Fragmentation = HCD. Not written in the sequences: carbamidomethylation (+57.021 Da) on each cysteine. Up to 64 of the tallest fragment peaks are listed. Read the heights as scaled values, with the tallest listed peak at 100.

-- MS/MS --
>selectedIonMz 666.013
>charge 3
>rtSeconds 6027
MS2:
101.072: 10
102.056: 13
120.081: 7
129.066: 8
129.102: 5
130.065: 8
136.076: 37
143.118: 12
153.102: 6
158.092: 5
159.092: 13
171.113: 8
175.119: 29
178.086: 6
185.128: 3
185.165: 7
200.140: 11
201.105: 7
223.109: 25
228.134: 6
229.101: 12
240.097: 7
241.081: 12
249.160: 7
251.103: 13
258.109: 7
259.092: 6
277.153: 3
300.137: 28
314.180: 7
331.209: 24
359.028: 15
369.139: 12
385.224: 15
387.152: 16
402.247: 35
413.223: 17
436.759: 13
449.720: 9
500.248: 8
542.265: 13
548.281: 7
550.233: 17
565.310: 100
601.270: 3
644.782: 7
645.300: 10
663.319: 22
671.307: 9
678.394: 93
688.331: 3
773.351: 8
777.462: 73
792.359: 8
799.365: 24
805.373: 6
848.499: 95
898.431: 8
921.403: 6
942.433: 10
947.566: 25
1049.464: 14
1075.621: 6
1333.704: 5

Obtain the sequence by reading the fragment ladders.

The precursor is at m/z 666.013, its charge is 3+, and its neutral mass is 1995.017 Da.

Stepping through the y ions from the C-terminus, beginning from water plus a proton (19.018):
y1 175.119: +156.101 = R
y? 331.209: +156.090 = a mass that would fit R, or G + V
y? 402.247: +71.038 = A
y? 565.310: +163.063 = Y
y? 678.394: +113.084 = L/I
y? 777.462: +99.068 = V
y? 848.499: +71.037 = A
y? 947.566: +99.067 = V
y? 1075.621: +128.055 = Q
y? 1333.704: +258.083 = a mass that would fit E + E
Beyond the last y ion, up to the whole peptide (MH+): 662.32 = a gap, left open

b ladder from the N-terminus, baseline proton = 1.007:
b2 251.103: +250.096 = a mass that would fit S + Y
b? 550.233: +299.130 = a gap, left open
b? 663.319: +113.086 = L/I
b? 792.359: +129.040 = E
b? 921.403: +129.044 = E
b? 1049.464: +128.061 = Q

Partial sequence: (250.096 Da)(299.130 Da)LEEQVAVLYA(156.090 Da)R. Any L could be I.

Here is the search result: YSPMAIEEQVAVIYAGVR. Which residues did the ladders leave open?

- YS: calculated 250.095, observed 250.096
- PMA: calculated 299.130, observed 299.130
- GV: calculated 156.090, observed 156.090
The peptide's calculated mass is 1995.014 Da.

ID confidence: almost certain
Matched peaks: 101.07 -> imm Q | 102.06 -> imm E | 129.07 -> int AG | 136.08 -> imm Y | 143.12 -> int VA-CO | 158.09 -> y1-NH3+ | 171.11 -> int VA | 175.12 -> y1+ | 185.13 -> int AI | 200.14 -> int QV-CO | 201.11 -> int PM-CO | 223.11 -> a2+ | 228.13 -> int QV | 229.10 -> int PM | 240.10 -> int EQ-H2O | 241.08 -> int EE-H2O | 249.16 -> int IY-CO | 251.10 -> b2+ | 258.11 -> int EQ | 259.09 -> int EE | 277.15 -> int IY | 300.14 -> int PMA | 314.18 -> y3-NH3+ | 331.21 -> y3+ | 369.14 -> int EEQ-H2O | 385.22 -> y4-NH3+ | 387.15 -> int EEQ | 402.25 -> y4+ | 413.22 -> int PMAI | 542.27 -> int PMAIE | 548.28 -> y5-NH3+ | 550.23 -> b5+ | 565.31 -> y5+ | 645.30 -> b6-H2O+ | 663.32 -> b6+ | 671.31 -> int PMAIEE | 678.39 -> y6+ | 777.46 -> y7+ | 792.36 -> b7+ | 848.50 -> y8+ | 921.40 -> b8+ | 947.57 -> y9+ | 1049.46 -> b9+ | 1075.62 -> y10+ | 1333.70 -> y12+